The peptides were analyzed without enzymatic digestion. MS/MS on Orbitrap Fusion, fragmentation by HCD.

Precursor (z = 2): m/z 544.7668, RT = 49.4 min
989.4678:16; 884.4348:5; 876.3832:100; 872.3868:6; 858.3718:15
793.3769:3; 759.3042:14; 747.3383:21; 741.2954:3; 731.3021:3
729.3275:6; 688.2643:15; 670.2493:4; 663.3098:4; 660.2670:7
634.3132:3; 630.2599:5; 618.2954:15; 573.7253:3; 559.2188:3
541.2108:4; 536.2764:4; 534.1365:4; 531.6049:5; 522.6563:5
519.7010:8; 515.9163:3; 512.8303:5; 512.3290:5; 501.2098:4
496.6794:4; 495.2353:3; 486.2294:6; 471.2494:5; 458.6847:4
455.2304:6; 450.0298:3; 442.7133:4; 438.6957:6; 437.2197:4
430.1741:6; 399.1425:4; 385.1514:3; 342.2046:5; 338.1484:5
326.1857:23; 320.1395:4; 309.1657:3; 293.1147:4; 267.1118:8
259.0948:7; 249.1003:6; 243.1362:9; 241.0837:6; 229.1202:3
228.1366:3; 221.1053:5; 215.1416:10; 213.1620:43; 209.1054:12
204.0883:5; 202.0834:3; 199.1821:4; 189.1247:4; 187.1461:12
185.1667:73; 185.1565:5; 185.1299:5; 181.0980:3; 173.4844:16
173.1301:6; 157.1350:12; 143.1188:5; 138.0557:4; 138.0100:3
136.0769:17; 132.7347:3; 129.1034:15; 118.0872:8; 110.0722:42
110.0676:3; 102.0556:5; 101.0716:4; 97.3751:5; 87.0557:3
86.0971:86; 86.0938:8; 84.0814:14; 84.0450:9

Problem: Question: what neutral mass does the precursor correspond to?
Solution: Computed: 1087.519 Da. Method: (m/z − 1.00728) × 2.

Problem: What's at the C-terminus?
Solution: V = valine.

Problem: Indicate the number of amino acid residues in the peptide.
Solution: 9 residues.

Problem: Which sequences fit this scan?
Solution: VLEEYEHAV
Posterior probability: 99%

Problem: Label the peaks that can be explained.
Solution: 84.0450: imm E-H2O; 86.0971: imm L/I; 102.0556: imm E; 110.0722: imm H; 118.0872: y(1); 136.0769: imm Y; 185.1667: a(2); 189.1247: y(2); 209.1054: internal HA; 213.1620: b(2); 215.1416: internal LE-CO; 241.0837: internal EE-H2O; 243.1362: internal LE; 249.1003: internal EH-H2O; 259.0948: internal EE; 267.1118: internal EH; 293.1147: internal EY; 320.1395: internal EHA-H2O; 326.1857: y(3); 338.1484: internal EHA; 342.2046: b(3); 430.1741: internal YEH; 437.2197: y(4)-H2O; 438.6957: y(7)++; 455.2304: y(4); 471.2494: b(4); 486.2294: b(8)++; 495.2353: y(8)++; 559.2188: internal EYEH; 618.2954: y(5); 634.3132: b(5); 729.3275: y(6)-H2O; 747.3383: y(6); 858.3718: y(7)-H2O; 876.3832: y(7); 989.4678: y(8)

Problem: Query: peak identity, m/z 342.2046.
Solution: m/z 342.2046 is due to b(3), that is, the first 3 residues (VLE), charge 1+.